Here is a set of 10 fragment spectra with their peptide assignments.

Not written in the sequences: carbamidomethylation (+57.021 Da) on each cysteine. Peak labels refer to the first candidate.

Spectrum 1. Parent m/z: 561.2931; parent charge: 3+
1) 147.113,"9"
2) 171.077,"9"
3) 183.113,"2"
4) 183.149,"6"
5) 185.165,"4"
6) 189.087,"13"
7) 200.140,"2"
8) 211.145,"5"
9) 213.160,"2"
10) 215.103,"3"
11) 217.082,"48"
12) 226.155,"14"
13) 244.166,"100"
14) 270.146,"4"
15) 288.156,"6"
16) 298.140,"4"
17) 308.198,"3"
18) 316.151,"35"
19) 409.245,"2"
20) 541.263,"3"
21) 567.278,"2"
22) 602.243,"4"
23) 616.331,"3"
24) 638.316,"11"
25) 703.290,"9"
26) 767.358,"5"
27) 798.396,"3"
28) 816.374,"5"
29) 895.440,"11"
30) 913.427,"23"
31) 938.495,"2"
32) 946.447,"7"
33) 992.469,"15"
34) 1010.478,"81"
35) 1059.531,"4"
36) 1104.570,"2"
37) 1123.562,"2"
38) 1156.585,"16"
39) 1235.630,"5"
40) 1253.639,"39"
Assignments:
- 147.11: y(1)
- 183.15: int LP-CO
- 185.17: int VL-CO
- 189.09: a(2)
- 211.15: int LP
- 213.16: int VL
- 215.10: int DV
- 217.08: b(2)
- 226.16: y(2)-H2O
- 244.17: y(2)
- 288.16: a(3)
- 298.14: b(3)-H2O
- 308.20: int LPP
- 316.15: b(3)
- 409.25: int PPLT
- 541.26: int PLTND
- 616.33: y(5)
- 638.32: int PPLTND
- 946.45: y(8)
- 1059.53: y(9)
- 1156.59: y(10)
- 1235.63: y(11)-H2O
- 1253.64: y(11)
Putative IDs:
1) TDVLPPLTNDEKDPK (prob. 99%)

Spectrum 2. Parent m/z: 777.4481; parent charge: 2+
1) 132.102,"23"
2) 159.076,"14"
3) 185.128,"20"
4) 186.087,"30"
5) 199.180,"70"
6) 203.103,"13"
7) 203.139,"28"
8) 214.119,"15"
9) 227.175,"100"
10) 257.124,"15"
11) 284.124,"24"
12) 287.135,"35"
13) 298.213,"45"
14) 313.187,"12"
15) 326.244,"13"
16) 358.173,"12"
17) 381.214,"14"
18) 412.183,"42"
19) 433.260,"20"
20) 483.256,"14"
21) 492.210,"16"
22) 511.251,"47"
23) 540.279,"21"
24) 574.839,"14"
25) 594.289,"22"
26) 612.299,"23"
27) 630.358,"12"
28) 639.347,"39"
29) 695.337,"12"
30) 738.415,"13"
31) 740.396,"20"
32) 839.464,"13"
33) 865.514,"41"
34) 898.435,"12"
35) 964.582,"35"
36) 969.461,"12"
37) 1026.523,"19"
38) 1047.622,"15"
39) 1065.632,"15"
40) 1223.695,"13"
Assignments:
- 132.10: y(1)
- 185.13: y(2)-H2O
- 199.18: a(2)
- 203.14: y(2)
- 227.18: b(2)
- 257.12: int GQA
- 284.12: int PGE
- 287.14: int TGQ
- 313.19: y(3)-H2O
- 326.24: b(3)
- 358.17: int TGQA
- 412.18: int PGEQ
- 433.26: b(8)++
- 511.25: int PGEQV
- 574.84: b(11)-H2O++
- 612.30: int PGEQVT
- 865.51: b(8)
- 964.58: b(9)
- 1047.62: b(10)-H2O
- 1065.63: b(10)
- 1223.70: b(12)
Putative IDs:
1) ILVKPGEQVTTGQAL (prob. 99%)

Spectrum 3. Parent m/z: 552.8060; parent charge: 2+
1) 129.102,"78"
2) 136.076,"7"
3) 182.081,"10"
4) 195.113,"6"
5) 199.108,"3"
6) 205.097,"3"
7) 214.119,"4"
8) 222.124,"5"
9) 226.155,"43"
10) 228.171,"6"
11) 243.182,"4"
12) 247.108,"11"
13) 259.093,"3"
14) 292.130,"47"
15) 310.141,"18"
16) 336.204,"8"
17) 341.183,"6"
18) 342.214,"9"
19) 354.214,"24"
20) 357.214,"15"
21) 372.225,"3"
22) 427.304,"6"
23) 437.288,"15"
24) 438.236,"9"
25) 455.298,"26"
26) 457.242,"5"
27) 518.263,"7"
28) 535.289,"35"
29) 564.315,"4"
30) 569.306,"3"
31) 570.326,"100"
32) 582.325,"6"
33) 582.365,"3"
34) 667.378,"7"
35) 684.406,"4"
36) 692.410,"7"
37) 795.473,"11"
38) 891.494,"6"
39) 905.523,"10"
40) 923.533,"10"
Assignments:
- 136.08: Imm-Y
- 182.08: y(1)
- 214.12: b(3)
- 226.16: int PK
- 228.17: int VK
- 292.13: y(2)-H2O
- 310.14: y(2)
- 341.18: int DPK
- 342.21: b(4)
- 354.21: int PKQ
- 357.21: int KID
- 427.30: a(5)
- 437.29: b(5)-H2O
- 438.24: y(3)
- 455.30: b(5)
- 518.26: y(4)-NH3
- 535.29: y(4)
- 570.33: b(6)
- 667.38: b(7)
- 795.47: b(8)
- 891.49: y(7)
- 905.52: b(9)-H2O
- 923.53: b(9)
Putative IDs:
1) GGVKIDPKQY (prob. 99%)

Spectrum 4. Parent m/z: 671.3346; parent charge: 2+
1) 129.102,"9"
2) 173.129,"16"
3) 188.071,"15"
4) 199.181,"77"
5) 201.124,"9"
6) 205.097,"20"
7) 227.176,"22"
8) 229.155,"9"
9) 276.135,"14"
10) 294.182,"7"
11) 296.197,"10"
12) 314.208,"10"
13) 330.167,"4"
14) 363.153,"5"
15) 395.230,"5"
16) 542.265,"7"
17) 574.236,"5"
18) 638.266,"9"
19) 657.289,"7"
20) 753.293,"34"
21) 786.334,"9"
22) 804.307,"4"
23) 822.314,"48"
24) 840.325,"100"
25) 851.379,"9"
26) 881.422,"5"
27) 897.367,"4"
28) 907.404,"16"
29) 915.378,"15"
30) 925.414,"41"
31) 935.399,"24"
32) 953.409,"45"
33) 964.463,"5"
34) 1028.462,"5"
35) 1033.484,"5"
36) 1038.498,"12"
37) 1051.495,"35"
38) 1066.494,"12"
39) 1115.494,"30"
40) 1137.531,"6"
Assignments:
- 199.18: a(2)
- 227.18: b(2)
- 294.18: y(2)
- 296.20: b(3)-H2O
- 314.21: b(3)
- 330.17: int SLE
- 395.23: y(3)
- 542.27: y(4)
- 657.29: y(5)
- 786.33: y(6)
- 851.38: y(7)-CH4SO
- 897.37: y(7)-H2O
- 915.38: y(7)
- 964.46: y(8)-CH4SO
- 1028.46: y(8)
- 1051.50: y(9)-CH4SO
- 1115.49: y(9)
Putative IDs:
1) LISLEEDM(+15.99)TKF (prob. 99%)

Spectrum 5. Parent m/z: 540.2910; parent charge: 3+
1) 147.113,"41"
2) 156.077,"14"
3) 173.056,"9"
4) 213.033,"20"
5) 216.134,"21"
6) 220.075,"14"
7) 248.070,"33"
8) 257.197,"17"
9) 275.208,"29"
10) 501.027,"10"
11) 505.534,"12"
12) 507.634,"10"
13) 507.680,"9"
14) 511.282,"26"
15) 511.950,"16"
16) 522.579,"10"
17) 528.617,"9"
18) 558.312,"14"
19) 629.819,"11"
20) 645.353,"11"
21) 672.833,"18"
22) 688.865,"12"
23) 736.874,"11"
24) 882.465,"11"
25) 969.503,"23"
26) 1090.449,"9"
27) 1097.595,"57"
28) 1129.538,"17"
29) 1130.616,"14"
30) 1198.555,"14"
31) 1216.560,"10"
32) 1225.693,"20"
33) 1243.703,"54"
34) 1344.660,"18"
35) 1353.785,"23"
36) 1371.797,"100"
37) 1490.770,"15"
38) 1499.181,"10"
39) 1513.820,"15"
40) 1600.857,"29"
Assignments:
- 147.11: y(1)
- 216.13: int SK
- 220.08: a(2)
- 248.07: b(2)
- 257.20: y(2)-H2O
- 275.21: y(2)
- 511.28: y(12)+++
- 645.35: b(5)
- 672.83: b(11)++
- 736.87: b(12)++
- 1129.54: b(9)
- 1130.62: y(9)
- 1198.56: b(10)-H2O
- 1216.56: b(10)
- 1225.69: y(10)-H2O
- 1243.70: y(10)
- 1344.66: b(11)
- 1353.79: y(11)-H2O
- 1371.80: y(11)
- 1513.82: y(12)-H2O
Putative IDs:
1) SCKLRPEEESKKK (prob. 99%)

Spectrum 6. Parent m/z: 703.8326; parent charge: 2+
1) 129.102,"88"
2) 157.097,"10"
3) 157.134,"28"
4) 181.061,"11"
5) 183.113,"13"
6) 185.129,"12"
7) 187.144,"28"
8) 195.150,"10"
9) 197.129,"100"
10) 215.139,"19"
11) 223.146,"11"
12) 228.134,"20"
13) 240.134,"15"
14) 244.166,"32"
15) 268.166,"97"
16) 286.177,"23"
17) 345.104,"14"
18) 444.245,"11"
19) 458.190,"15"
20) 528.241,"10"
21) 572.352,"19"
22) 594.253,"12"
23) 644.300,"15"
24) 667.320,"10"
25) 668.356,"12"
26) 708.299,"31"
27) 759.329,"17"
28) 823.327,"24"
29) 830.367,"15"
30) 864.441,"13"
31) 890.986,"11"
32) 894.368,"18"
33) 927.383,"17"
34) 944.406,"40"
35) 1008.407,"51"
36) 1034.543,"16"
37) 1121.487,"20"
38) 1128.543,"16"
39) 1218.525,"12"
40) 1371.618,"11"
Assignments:
- 129.10: y(1)-H2O
- 157.13: int AI-CO
- 185.13: int AI
- 187.14: a(2)
- 197.13: b(2)-H2O
- 215.14: b(2)
- 228.13: int IN
- 268.17: b(3)-H2O
- 286.18: b(3)
- 594.25: y(5)
- 644.30: y(6)-CH4SO
- 708.30: y(6)
- 759.33: y(7)-CH4SO
- 823.33: y(7)
- 830.37: y(8)-CH4SO
- 894.37: y(8)
- 944.41: y(9)-CH4SO
- 1008.41: y(9)
- 1121.49: y(10)
Putative IDs:
1) LTAINADNGEM(+15.99)NK (prob. 99%)

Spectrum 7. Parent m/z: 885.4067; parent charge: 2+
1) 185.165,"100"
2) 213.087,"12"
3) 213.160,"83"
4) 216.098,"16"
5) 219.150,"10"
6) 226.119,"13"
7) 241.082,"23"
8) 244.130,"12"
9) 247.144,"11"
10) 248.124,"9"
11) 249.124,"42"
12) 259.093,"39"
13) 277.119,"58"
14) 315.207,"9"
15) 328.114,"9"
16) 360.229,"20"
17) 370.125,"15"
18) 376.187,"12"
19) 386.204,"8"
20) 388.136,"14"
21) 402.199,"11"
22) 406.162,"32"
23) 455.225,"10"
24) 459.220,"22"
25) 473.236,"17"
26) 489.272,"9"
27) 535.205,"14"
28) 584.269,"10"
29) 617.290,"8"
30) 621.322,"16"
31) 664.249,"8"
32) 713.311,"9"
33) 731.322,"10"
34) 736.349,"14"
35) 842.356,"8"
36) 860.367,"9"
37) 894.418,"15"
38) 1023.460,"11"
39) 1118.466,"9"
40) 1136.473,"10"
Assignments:
- 185.17: a(2)
- 213.16: b(2)
- 248.12: y(2)
- 360.23: b(3)
- 370.13: int EEE-H2O
- 376.19: int VFE
- 386.20: int ADKA
- 388.14: int EEE
- 402.20: int SADK
- 406.16: int FEE
- 489.27: b(4)
- 535.21: int FEEE
- 621.32: y(6)
- 736.35: y(7)
- 894.42: y(9)
- 1023.46: y(10)
Putative IDs:
1) IVFEEEESADKASSQT (prob. 99%)

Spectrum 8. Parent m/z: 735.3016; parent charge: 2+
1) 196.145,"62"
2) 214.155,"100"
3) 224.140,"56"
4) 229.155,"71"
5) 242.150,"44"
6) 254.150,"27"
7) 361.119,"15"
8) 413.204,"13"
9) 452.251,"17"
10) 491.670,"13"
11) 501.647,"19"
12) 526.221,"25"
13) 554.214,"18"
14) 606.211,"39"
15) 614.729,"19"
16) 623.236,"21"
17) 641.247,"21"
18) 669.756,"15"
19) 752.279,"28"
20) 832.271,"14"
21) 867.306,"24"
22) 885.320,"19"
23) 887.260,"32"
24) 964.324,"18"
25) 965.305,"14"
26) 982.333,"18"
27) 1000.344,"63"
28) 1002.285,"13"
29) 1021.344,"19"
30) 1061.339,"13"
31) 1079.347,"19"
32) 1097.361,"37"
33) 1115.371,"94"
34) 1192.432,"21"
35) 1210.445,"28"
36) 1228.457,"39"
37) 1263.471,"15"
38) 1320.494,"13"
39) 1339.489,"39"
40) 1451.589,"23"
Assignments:
- 214.16: a(2)
- 224.14: b(2)-H2O
- 242.15: b(2)
- 452.25: b(4)-H2O
- 526.22: y(5)
- 623.24: y(6)-H2O
- 641.25: y(6)
- 752.28: y(7)-H2O
- 867.31: y(8)-H2O
- 885.32: y(8)
- 982.33: y(9)-H2O
- 1000.34: y(9)
- 1097.36: y(10)-H2O
- 1115.37: y(10)
- 1210.45: y(11)-H2O
- 1228.46: y(11)
- 1263.47: b(11)-H2O
- 1320.49: b(12)-H2O
Putative IDs:
1) QLIDDDEDGLEGL and a calcium ion in place of two protons (+37.947 Da), position not fixed by the fragments (prob. 90%)

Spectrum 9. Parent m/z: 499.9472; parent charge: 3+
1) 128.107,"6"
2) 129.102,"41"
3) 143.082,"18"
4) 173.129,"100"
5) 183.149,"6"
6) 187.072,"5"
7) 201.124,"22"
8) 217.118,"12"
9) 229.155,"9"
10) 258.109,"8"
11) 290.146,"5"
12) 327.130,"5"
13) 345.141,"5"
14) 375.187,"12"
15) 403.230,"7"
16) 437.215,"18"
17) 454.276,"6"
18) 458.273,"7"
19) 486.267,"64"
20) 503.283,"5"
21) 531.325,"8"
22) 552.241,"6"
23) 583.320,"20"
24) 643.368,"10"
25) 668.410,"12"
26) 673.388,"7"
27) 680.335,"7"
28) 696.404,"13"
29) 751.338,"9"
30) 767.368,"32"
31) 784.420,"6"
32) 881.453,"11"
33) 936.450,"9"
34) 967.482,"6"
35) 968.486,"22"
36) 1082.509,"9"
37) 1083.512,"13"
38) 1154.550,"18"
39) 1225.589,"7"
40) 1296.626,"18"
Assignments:
- 375.19: y(4)
- 458.27: a(4)
- 486.27: b(4)
- 503.28: y(5)
- 583.32: b(5)
- 668.41: a(6)
- 673.39: y(7)
- 696.40: b(6)
- 784.42: y(8)-H2O
Putative IDs:
1) RVTEPIEGLKPSAT (prob. 90%)

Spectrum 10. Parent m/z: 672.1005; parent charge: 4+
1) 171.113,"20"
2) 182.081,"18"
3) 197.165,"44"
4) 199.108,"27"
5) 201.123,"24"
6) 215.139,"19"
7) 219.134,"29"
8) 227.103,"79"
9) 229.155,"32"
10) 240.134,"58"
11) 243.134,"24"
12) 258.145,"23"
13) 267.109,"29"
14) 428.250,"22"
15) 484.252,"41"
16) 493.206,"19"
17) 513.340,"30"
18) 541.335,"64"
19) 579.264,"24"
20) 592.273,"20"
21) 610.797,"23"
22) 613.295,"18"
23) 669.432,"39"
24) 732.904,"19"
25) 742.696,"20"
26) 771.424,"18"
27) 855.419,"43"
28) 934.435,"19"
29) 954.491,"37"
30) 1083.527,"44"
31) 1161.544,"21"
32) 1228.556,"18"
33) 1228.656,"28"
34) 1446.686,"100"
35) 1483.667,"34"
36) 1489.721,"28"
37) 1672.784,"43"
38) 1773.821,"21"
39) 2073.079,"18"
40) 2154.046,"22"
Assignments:
- 171.11: int IG
- 199.11: int TP
- 201.12: y(2)-H2O
- 215.14: int IE-CO
- 219.13: y(2)
- 227.10: int PE
- 240.13: int EK-H2O
- 243.13: int IE
- 258.15: int EK
- 267.11: int EH
- 428.25: int GIEK
- 484.25: y(5)
- 493.21: int EPEH
- 513.34: a(5)
- 541.34: b(5)
- 592.27: int PEHEV
- 610.80: y(11)++
- 613.30: y(6)
- 669.43: b(6)
- 732.90: b(13)++
- 855.42: y(8)
- 954.49: y(9)
- 1083.53: y(10)
- 1446.69: y(13)
- 1672.78: y(15)
- 1773.82: y(16)
Putative IDs:
1) KIGIEKIETPEPEHEVIEEHGASL isolated at M+1 (prob. 98%)

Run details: The sample comes from Caenorhabditis elegans. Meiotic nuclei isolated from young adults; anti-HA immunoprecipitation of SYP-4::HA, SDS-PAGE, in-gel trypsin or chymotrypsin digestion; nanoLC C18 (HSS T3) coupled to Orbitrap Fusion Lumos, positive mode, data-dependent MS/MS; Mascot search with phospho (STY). Proteins were digested with chymotrypsin.